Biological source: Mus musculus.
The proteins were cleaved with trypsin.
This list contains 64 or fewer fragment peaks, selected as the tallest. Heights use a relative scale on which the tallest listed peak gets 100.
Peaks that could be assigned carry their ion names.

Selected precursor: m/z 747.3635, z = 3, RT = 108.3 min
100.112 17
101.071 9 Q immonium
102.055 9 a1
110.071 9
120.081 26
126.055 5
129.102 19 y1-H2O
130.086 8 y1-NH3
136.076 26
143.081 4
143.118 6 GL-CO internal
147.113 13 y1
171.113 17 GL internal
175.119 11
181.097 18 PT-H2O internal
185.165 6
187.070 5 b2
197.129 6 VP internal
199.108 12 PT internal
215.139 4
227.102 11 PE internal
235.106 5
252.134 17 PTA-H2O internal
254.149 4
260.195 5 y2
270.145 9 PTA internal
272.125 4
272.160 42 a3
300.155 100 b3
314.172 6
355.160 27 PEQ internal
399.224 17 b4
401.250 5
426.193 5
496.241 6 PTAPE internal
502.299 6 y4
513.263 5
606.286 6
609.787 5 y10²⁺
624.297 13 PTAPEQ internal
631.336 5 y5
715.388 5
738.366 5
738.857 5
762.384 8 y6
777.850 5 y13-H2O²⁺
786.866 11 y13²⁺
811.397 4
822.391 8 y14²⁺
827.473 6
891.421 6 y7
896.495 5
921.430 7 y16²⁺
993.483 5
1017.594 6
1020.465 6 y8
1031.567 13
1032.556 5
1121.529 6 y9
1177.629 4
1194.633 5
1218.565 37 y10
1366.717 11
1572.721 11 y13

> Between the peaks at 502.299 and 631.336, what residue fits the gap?
Taking the difference yields 129.037, in agreement with glutamate (E), residue mass 129.043.

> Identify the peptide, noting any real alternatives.
[+42.0106]-SGLVPTAPEQPTEEMENQIK (99%)